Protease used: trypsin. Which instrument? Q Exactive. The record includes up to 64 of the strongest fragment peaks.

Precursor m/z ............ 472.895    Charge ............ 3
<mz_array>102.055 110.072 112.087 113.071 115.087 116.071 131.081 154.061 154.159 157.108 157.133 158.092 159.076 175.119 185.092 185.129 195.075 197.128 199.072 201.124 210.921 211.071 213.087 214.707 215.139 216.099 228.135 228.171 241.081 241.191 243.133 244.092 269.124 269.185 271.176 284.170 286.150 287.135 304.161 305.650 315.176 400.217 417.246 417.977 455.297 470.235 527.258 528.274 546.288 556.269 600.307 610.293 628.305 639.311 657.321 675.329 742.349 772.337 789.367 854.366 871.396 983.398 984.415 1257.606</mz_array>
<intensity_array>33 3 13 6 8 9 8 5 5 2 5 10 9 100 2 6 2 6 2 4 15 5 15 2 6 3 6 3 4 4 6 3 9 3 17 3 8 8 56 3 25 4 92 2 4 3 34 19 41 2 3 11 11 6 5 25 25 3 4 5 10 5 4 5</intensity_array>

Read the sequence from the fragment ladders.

With m/z 472.895 and charge 3+, the precursor has a neutral mass of 1415.663 Da.

In the y series, reading runs from the C-terminus and begins at water plus a proton (19.018):
y1 175.119: +156.101 = R
y2 304.161: +129.042 = E
y3 417.246: +113.085 = L/I
y4 546.288: +129.042 = E
y5 675.329: +129.041 = E
y6 789.367: +114.038 = N
Mass difference, last y ion to MH+: 627.30 = a gap of unknown composition

For the b series, read from the N-terminus and start from a proton (1.007):
b2 159.076: +158.069 = a gap consistent with A + S, or G + T
b3 315.176: +156.100 = R
b5 527.258: +212.082 = a gap consistent with D + P
b6 628.305: +101.047 = T
b7 742.349: +114.044 = N
b8 871.396: +129.047 = E

The steps fix <gap 158.069>R<gap 212.082>TNEELER, where a mass stands for residues that they leave open. Read L as L or I.

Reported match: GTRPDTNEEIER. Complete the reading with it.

Gap 158.069 -> GT (158.069)
Gap 212.082 -> PD (212.080)
Its calculated mass is 1415.664 Da, and the precursor gives 1415.663.

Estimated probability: 99%
Explained peaks:
mz,ion
102.055,imm(E)
112.087,imm(R-NH3)
131.081,a(2)
157.108,y(1)-H2O
158.092,b(3)++
159.076,b(2)
175.119,y(1)
185.092,int. PD-CO
213.087,int. PD
215.139,int. EI-CO
216.099,int. TN
243.133,int. EI
244.092,int. NE
286.150,y(2)-H2O
287.135,y(2)-NH3
304.161,y(2)
305.650,b(6)-H2O++
315.176,b(3)
400.217,y(3)-NH3
417.246,y(3)
470.235,int. TRPD
527.258,b(5)
528.274,y(4)-H2O
546.288,y(4)
600.307,a(6)
610.293,b(6)-H2O
628.305,b(6)
657.321,y(5)-H2O
675.329,y(5)
742.349,b(7)
789.367,y(6)
854.366,b(8)-NH3
871.396,b(8)
983.398,b(9)-NH3